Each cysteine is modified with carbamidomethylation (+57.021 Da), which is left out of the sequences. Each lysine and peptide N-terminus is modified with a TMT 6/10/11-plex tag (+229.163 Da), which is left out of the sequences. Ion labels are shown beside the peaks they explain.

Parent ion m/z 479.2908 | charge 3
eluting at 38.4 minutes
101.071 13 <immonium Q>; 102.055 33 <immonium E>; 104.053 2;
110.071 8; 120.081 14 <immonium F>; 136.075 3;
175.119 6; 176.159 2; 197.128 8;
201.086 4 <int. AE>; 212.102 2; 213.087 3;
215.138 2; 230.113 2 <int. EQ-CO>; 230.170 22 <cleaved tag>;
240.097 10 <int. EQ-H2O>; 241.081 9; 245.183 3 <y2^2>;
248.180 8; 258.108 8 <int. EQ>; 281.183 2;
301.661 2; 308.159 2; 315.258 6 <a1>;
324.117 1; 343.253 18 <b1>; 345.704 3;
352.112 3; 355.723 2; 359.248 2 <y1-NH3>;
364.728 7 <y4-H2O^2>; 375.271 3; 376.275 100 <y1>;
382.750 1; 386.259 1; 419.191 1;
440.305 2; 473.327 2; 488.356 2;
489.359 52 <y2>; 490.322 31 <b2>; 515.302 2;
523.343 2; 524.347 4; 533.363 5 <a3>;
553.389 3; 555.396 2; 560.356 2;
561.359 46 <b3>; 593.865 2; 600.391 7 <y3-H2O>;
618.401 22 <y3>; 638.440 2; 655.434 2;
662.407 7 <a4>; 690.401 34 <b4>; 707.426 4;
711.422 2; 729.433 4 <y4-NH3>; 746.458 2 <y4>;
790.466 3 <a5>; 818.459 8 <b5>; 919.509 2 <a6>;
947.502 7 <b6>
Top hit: IFAEQEIK
Certainty: near certain
Not ruled out: none close
Mods: only the fixed ones
Formula: C61[13C]8H112N12[15N]2O18
Monoisotopic mass: 1434.8488 Da
Share of listed intensity explained: 81%
Measured neutral mass: 1434.851 Da

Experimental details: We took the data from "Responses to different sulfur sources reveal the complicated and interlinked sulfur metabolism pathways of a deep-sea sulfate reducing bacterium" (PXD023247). Source organism: Oceanidesulfovibrio marinus. Sample conditions: run type: fraction series; strain: CS1; material: cells. Proteins were digested with trypsin. Spectra were acquired by HCD fragmentation; the instrument was Q Exactive Plus.